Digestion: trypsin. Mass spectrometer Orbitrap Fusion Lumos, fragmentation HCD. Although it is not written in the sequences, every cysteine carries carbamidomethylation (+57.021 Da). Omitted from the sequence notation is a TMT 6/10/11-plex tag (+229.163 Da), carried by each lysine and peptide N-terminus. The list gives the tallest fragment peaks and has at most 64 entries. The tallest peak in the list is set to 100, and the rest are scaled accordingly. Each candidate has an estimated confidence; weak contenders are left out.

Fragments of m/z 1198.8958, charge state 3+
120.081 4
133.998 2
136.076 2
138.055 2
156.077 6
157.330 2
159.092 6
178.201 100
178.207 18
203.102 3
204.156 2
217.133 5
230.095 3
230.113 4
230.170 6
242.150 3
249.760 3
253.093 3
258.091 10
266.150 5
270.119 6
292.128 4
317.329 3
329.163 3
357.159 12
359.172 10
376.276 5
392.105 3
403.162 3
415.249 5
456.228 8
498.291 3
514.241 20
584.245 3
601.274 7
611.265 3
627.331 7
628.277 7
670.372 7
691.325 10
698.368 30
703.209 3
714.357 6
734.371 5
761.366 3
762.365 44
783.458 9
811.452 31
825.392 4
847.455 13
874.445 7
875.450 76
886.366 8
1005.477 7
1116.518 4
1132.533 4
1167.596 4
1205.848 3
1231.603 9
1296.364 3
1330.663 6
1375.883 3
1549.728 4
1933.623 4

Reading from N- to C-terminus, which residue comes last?
H (histidine).

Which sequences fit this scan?
GQM[Oxidation]EAIPCVVGDEEVWTSDIQYQLSPFNH
Certainty: very strong, 99%

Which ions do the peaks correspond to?
b6 = 875.450; b5 = 762.365; b6-CH4SO = 811.452; b5-CH4SO = 698.368; y4 = 514.241; a6 = 847.455; int(PCV) = 357.159; b4 = 691.325; int(CVV) = 359.172; b9 = 1231.603; int(PCVV) = 456.228; y8 = 1005.477; y5 = 601.274; b4-CH4SO = 627.331; int(PCVVGD) = 628.277; intact tag = 230.170; imm. W = 159.092; y6 = 714.357; y1 = 156.077; y2 = 270.119; b10 = 1330.663; a5 = 734.371; b2 = 415.249; y7-NH3 = 825.392; y9-NH3 = 1116.518; b8 = 1132.533; b9-CH4SO = 1167.596; imm. F = 120.081; y13 = 1549.728; y5-NH3 = 584.245; b3-CH4SO = 498.291; y2-NH3 = 253.093; imm. Y = 136.076

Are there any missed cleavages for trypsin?
The peptide contains none.

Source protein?
Delta-1-pyrroline-5-carboxylate dehydrogenase, mitochondrial (Aldh4a1, Q8CHT0), residues 58 to 86.

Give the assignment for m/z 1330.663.
It is b10 at m/z 1330.663: the first 10 residues (GQMEAIPCVV), charge 1+.

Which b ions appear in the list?
b2, b4, b5, b6, b8, b9 and b10.